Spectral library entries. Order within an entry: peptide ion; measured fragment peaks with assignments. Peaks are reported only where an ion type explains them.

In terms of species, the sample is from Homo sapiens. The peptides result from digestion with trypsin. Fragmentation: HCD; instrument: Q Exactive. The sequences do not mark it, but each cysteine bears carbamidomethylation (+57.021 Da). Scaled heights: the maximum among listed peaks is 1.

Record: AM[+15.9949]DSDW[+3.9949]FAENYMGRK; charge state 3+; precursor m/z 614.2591
BEGIN PEAKS
102.055  0.30 [E immonium];
120.081  0.87 [F immonium];
129.102  0.69 [y1-H2O];
130.086  0.16 [y1-NH3];
136.076  0.83 [Y immonium];
147.113  0.22 [y1];
155.081  0.26 [b2-CH4SO];
159.091  0.17 [W immonium];
203.066  0.17 [int DS];
219.080  0.27 [b2];
263.070  0.11 [int M[+15.9949]D];
300.082  0.17 [int DSD-H2O];
306.108  0.20 [a3];
318.093  0.11 [int DSD];
334.107  0.11 [b3];
360.235  0.31 [y3];
384.695  0.11 [y6^2+];
484.734  0.14 [y8^2+];
491.275  0.52 [y4];
508.167  0.13 [a5];
536.164  0.13 [b5];
558.268  0.13 [y9^2+];
644.792  0.13 [y10-NH3^2+];
653.303  0.13 [y10^2+];
654.339  0.40 [y5];
710.820  0.12 [y11^2+];
751.359  0.17 [y6-NH3];
754.329  0.21 [y12^2+];
768.381  0.73 [y6];
809.308  0.11 [b7-CH4SO];
811.847  0.35 [y13^2+];
812.348  0.62 [y13^2+ iso1];
897.424  0.78 [y7];
951.433  0.19 [y8-NH3];
968.460  1.00 [y8];
1115.528  0.48 [y9]
END PEAKS
How sure: 0.90